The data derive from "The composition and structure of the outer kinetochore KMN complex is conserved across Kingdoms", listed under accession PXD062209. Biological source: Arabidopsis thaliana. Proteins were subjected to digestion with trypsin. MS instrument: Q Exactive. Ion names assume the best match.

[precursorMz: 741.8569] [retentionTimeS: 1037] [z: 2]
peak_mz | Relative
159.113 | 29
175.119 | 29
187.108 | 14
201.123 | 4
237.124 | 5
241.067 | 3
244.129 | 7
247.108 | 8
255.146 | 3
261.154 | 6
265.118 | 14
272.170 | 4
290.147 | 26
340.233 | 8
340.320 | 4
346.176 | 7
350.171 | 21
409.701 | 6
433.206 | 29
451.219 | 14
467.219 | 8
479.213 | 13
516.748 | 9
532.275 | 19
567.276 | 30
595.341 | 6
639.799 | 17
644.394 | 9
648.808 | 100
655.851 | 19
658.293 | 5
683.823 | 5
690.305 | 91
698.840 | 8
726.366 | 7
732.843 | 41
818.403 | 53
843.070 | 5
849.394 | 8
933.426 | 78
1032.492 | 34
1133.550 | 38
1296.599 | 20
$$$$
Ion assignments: {"y1": 175.119, "y2": 290.147, "y6": 690.305, "y7": 818.403, "y7 2+": 409.701, "y8": 933.426, "y8 2+": 467.219, "y9": 1032.492, "y9 2+": 516.748, "y10": 1133.550, "y10 2+": 567.276, "y11": 1296.599, "y11 2+": 648.808, "b2": 187.108, "b3": 350.171, "b4": 451.219, "y11-H2O 2+": 639.799, "b4-H2O": 433.206, "b5-H2O": 532.275, "a2": 159.113, "p-H2O 2+": 732.843, "int. TV": 201.123, "int. YT-CO": 237.124, "int. DK": 244.129, "int. YT-H2O": 247.108, "int. YT": 265.118, "int. YTVD": 479.213}
Top hit: SVYTVDKPSSEDR (0.99)
Chemical formula: C62H99N17O25 | Calculated mass: 1481.6998 Da | Precursor mass error: -0.4 ppm | Matched intensity: 88% | Bonds covered: 8 of 12 | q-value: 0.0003 | Residues the ladder does not order: S1-V2, P8-E11